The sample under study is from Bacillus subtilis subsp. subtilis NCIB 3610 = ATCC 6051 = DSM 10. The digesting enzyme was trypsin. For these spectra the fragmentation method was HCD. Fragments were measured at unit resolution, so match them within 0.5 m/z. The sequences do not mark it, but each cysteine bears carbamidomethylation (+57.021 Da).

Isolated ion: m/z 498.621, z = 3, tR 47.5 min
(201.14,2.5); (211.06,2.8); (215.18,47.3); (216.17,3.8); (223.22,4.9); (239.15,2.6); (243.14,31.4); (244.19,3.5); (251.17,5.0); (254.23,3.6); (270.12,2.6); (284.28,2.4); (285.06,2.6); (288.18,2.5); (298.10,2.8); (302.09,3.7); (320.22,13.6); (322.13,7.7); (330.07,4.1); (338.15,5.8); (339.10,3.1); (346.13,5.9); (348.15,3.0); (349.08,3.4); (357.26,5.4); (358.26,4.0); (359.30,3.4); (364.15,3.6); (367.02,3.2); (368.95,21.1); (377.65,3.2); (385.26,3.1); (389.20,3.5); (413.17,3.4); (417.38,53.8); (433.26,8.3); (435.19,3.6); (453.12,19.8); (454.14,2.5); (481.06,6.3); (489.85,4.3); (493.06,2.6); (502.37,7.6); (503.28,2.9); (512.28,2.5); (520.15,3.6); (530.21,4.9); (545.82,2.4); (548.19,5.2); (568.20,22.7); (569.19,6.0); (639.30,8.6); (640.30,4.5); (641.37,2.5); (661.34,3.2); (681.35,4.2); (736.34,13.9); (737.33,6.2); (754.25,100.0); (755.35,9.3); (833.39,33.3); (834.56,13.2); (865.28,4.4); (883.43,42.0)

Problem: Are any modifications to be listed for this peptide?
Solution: No, none.

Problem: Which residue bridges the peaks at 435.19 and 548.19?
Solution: The gap equals 113.00 and corresponds to leucine or isoleucine (L/I), which has a residue mass of 113.08.

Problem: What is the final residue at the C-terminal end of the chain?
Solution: R (arginine).

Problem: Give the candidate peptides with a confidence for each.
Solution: PSYSLIPPHLTLR
Estimated confidence: 99%
Also possible: none in contention

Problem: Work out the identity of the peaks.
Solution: 270.12 = y(2)-H2O, 288.18 = y(2), 320.22 = y(5)++ or a(3), 330.07 = b(3)-H2O, 348.15 = b(3), 368.95 = y(6)++, 389.20 = y(3), 417.38 = y(7)++, 435.19 = b(4), 548.19 = b(5), 639.30 = y(5), 640.30 = y(5) iso1, 661.34 = b(6), 736.34 = y(6), 737.33 = y(6) iso1, 833.39 = y(7), 834.56 = y(7) iso1

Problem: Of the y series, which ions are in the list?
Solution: y2, y3, y5, y6 and y7.

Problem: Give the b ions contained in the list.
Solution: b3, b4, b5 and b6.

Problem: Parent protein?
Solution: Putative phosphoesterase YjcG (yjcG, O31629), residues 26 to 38.